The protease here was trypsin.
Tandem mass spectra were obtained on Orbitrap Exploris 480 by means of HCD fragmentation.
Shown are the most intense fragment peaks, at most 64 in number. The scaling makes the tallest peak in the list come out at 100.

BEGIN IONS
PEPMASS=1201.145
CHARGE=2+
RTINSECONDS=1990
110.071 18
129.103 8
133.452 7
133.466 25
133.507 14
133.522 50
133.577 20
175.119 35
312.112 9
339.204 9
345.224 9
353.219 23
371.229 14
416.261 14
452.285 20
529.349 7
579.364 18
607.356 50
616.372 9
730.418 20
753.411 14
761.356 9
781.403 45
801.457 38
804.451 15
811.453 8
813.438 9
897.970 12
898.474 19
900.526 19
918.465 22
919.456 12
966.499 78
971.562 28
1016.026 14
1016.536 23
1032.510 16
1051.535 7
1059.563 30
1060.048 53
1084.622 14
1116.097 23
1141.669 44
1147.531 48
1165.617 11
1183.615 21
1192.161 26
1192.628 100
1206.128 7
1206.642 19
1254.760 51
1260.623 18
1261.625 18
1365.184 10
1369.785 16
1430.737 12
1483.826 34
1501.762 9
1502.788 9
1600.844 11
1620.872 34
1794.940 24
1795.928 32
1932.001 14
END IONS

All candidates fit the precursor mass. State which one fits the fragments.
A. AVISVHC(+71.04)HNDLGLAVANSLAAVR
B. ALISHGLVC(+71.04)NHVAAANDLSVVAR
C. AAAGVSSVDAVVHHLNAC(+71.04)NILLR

The peptide is AVISVHC(+71.04)HNDLGLAVANSLAAVR (A). In terms of matched b and y ions, the counts are 32 for A, 3 for B and 3 for C.

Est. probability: 90%
Identified fragments: 175.119 is y1+ +R, 345.224 is y3+ +AV, 416.261 is y4+ +A, 529.349 is y5+ +L, 616.372 is y6+ +S, 730.418 is y7+ +N, 801.457 is y8+ +A, 900.526 is y9+ +V, 971.562 is y10+ +A, 1141.669 is y12+ +GL, 1254.760 is y13+ +L, 1369.785 is y14+ +D, 1483.826 is y15+ +N, 1620.872 is y16+ +H, 1794.940 is y17+ +C(+71.04), 897.970 is y17++, 1932.001 is y18+ +H, 966.499 is y18++, 1016.026 is y19++ +V, 1059.563 is y20++ +S, 1116.097 is y21++ +I, 1165.617 is y22++ +V, 371.229 is b4+, 607.356 is b6+ +VH, 781.403 is b7+ +C(+71.04), 918.465 is b8+ +H, 1032.510 is b9+ +N, 1147.531 is b10+ +D, 1260.623 is b11+ +L, 1430.737 is b13+ +GL, 1501.762 is b14+ +A, 1600.844 is b15+ +V, 353.219 is b4-H2O+, 452.285 is b5-H2O+, 579.364 is a6+, 753.411 is a7+, 1192.628 is precursor-NH3++, 312.112 is HC(+71.04) internal, 110.071 is imm H, 898.474 is y17++ iso1, 1016.536 is y19++ iso1, 1261.625 is b11+ iso1